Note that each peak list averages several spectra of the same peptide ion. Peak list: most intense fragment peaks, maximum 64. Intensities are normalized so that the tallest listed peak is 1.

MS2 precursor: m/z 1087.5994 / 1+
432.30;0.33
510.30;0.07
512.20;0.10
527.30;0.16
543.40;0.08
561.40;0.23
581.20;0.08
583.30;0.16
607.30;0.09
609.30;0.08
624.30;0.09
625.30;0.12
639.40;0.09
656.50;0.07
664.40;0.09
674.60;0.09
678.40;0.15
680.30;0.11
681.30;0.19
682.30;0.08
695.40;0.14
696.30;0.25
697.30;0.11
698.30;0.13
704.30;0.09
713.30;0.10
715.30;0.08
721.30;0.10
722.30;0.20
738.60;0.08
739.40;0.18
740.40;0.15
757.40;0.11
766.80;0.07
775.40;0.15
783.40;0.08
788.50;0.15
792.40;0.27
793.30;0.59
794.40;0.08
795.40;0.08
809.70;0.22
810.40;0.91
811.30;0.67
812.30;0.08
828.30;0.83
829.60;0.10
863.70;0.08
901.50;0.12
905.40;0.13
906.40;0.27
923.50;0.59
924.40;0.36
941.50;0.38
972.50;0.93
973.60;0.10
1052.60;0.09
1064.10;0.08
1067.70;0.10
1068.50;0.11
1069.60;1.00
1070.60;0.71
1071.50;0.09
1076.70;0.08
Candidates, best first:
1. DALNIETAIK - confident, 99%
Formula: C47H82N12O17
Calculated monoisotopic mass: 1086.5921 Da
Matched intensity: 47%
Cleavages seen: 8 of 9
Protein: Annexin A2 (Anxa2, Q07936)
Peak labels:
432.30;0.33 (y_4)
510.30;0.07 (?)
512.20;0.10 (?)
527.30;0.16 (b_5)
543.40;0.08 (?)
561.40;0.23 (y_5)
581.20;0.08 (?)
583.30;0.16 (?)
607.30;0.09 (?)
609.30;0.08 (?)
624.30;0.09 (?)
625.30;0.12 (?)
639.40;0.09 (?)
656.50;0.07 (?)
664.40;0.09 (?)
674.60;0.09 (?)
678.40;0.15 (?)
680.30;0.11 (?)
681.30;0.19 (?)
682.30;0.08 (?)
695.40;0.14 (?)
696.30;0.25 (?)
697.30;0.11 (?)
698.30;0.13 (?)
704.30;0.09 (?)
713.30;0.10 (?)
715.30;0.08 (?)
721.30;0.10 (?)
722.30;0.20 (?)
738.60;0.08 (?)
739.40;0.18 (b_7-H2O)
740.40;0.15 (?)
757.40;0.11 (b_7)
766.80;0.07 (?)
775.40;0.15 (?)
783.40;0.08 (?)
788.50;0.15 (y_7)
792.40;0.27 (?)
793.30;0.59 (?)
794.40;0.08 (?)
795.40;0.08 (?)
809.70;0.22 (?)
810.40;0.91 (b_8-H2O)
811.30;0.67 (?)
812.30;0.08 (?)
828.30;0.83 (b_8)
829.60;0.10 (?)
863.70;0.08 (?)
901.50;0.12 (y_8)
905.40;0.13 (?)
906.40;0.27 (?)
923.50;0.59 (b_9-H2O)
924.40;0.36 (b_9-H2O iso1)
941.50;0.38 (b_9)
972.50;0.93 (y_9)
973.60;0.10 (y_9 iso1)
1052.60;0.09 (?)
1064.10;0.08 (?)
1067.70;0.10 (?)
1068.50;0.11 (?)
1069.60;1.00 (p-H2O)
1070.60;0.71 (?)
1071.50;0.09 (?)
1076.70;0.08 (?)

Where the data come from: The biological material was derived from Rattus norvegicus. MS/MS fragmentation: CID. Fragment tolerance: 0.5 m/z.